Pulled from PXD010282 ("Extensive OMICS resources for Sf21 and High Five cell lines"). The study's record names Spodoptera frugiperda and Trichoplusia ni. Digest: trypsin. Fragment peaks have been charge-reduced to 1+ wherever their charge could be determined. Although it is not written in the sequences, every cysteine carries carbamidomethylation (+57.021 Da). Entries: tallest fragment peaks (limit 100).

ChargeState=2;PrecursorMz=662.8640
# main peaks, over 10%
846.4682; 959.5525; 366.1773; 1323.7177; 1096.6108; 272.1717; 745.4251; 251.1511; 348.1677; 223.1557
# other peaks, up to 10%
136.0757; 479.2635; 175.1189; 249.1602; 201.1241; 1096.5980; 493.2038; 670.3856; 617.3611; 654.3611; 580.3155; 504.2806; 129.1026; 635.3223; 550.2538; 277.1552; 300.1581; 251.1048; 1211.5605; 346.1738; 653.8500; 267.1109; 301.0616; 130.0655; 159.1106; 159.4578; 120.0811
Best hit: DLHITQLSLER - 0.99
PTMs: none
Calculated monoisotopic mass: 1323.7147 Da
Error: -0.9 ppm
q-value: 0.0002
Observed mass: 1323.713 Da
Order not shown by the fragments: D1-L2, S8-E10
Matched peaks: 175.1189: y1, 504.2806: y4, 617.3611: y5, 745.4251: y6, 846.4682: y7, 959.5525: y8, 1096.6108: y9, 366.1773: b3, 479.2635: b4, 348.1677: b3-H2O, 346.1738: b6-NH3++, 201.1241: a2, 223.1557: internal-LH-CO, 251.1511: internal-LH